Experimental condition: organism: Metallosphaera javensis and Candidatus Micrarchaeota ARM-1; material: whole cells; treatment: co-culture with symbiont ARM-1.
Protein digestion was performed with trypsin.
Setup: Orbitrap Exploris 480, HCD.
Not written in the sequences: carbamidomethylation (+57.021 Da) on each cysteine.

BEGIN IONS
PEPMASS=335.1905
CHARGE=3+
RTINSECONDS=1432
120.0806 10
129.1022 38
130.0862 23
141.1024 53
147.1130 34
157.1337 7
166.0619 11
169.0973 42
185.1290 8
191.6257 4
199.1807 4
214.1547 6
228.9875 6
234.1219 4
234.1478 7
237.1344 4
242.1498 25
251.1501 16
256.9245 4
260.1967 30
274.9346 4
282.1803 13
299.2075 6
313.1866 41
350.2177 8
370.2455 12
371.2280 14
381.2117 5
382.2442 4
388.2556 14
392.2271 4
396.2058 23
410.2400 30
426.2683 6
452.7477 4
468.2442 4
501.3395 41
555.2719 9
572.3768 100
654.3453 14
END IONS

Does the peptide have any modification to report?
None to report.

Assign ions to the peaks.
120.0806,F immonium
129.1022,y1-H2O
130.0862,y1-NH3
147.1130,y1
234.1478,y2
350.2177,b3
381.2117,y3
396.2058,y7^2
452.7477,y8^2
468.2442,y4
555.2719,y5
654.3453,y6

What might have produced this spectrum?
VIHVSSFSK
Probability correct: 0.99
Also possible: -

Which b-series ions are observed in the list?
b3.

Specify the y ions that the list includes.
y1, y2, y3, y4, y5, y6, y7 and y8.

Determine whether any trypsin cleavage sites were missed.
No.